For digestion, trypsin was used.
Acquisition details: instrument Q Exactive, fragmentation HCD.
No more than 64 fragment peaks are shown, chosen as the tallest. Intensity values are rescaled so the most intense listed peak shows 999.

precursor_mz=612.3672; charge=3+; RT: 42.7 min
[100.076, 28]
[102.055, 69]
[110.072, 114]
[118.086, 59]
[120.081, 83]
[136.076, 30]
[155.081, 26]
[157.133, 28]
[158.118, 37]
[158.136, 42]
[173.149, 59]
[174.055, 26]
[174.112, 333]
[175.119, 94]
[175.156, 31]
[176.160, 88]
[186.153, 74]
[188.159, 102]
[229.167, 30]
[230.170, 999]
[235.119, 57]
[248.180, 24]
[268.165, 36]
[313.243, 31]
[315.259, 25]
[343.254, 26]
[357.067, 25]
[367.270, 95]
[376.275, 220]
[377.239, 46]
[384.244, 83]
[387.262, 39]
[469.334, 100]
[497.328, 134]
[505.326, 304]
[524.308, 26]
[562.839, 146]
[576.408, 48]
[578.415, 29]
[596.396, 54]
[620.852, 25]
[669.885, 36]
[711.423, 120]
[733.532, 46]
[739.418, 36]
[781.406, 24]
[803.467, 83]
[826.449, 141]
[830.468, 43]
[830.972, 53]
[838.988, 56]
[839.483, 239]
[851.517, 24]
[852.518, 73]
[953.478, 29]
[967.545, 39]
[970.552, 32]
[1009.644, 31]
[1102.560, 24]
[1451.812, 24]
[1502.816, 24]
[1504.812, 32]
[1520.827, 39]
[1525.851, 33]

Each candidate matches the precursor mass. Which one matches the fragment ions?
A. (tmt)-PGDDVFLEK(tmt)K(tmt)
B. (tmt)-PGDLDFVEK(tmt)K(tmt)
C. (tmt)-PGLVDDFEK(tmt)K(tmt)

Option C, (tmt)-PGLVDDFEK(tmt)K(tmt).

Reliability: secure
Marked peaks: 376.275 is y1, 733.532 is y2, 367.270 is y2(2+), 1009.644 is y4, 505.326 is y4(2+), 562.839 is y5(2+), 669.885 is y7(2+), 384.244 is b2, 497.328 is b3, 596.396 is b4, 711.423 is b5, 826.449 is b6, 1102.560 is b8, 469.334 is a3, 102.055 is imm. E, 120.081 is imm. F, 230.170 is cleaved tag